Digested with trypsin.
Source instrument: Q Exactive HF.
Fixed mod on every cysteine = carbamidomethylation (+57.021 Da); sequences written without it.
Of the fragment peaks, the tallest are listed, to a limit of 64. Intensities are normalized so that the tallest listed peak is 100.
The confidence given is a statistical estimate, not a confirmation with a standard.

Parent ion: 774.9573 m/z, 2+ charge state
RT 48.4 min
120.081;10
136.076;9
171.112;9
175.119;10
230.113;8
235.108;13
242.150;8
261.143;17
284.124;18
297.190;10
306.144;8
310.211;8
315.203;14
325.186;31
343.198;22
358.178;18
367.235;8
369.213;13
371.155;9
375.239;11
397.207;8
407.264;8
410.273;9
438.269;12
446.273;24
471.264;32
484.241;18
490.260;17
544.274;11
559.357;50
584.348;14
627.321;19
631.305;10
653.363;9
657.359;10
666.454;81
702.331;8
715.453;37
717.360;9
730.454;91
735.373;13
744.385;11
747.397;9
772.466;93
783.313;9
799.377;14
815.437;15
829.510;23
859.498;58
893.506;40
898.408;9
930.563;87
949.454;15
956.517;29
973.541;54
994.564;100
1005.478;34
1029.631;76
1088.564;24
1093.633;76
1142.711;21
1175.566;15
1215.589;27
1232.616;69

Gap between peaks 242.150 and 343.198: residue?
It works out to 101.048, which fits threonine (T) (residue mass 101.048).

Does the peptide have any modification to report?
Yes, it has oxidation on M10.

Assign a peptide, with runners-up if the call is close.
LGATLVTYPM[Oxidation]LLIK
How sure: 0.99

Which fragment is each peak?
imm Y = 136.076, b2 = 171.112, int GAT = 230.113, b3 = 242.150, a4 = 315.203, b4-H2O = 325.186, b4 = 343.198, int PM[Oxidation]L = 358.178, b5-H2O = 438.269, int PM[Oxidation]LL = 471.264, int PM[Oxidation]LLI = 584.348, y6-CH4SO = 666.454, y6 = 730.454, y8-CH4SO = 930.563, y8 = 994.564, y9-CH4SO = 1029.631, y9 = 1093.633, y10-CH4SO = 1142.711
Probable second peptide in the scan: ISPDAIFLACGSDNSGGVLAVTR [z=3] - y1 = 175.119, y4 = 446.273, b5 = 484.241, y5 = 559.357, y8 = 772.466, y9 = 859.498, y10 = 973.541, y11 = 1088.564, y13 = 1232.616